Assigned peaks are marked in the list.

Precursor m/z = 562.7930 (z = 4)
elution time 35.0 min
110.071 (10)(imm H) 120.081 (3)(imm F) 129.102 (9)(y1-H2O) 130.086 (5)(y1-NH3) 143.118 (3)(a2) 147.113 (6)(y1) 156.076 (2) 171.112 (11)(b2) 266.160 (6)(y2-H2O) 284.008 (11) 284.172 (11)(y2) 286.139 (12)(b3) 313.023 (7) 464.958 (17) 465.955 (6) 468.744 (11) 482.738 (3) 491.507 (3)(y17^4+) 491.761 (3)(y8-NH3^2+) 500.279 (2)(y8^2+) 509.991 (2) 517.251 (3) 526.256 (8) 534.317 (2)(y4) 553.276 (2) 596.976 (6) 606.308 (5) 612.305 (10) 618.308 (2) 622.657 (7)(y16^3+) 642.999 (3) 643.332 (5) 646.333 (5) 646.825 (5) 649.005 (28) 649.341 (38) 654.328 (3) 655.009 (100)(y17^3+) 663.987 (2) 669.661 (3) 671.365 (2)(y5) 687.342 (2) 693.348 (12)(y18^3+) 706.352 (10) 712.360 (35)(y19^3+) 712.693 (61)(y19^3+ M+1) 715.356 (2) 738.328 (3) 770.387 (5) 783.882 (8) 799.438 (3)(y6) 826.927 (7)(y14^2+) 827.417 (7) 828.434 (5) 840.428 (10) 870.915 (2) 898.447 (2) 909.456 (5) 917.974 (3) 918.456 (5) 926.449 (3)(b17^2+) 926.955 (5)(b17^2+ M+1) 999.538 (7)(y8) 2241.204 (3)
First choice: IGDPGRPQFSGHSIQHHLHK [near certain]
Elemental formula: C99H150N34O27 | Monoisotopic mass: 2247.1410 Da | Error: +0.9 ppm | From protein: Electron transfer flavoprotein beta subunit lysine methyltransferase (ETFBKMT, Q8IXQ9) | Protein's organism: Homo sapiens | Neutral mass: 2247.143 Da | Order not shown by the fragments: G5-R6, P7-H12, S13-I14

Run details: The material is from Homo sapiens. How were the ions fragmented? By HCD.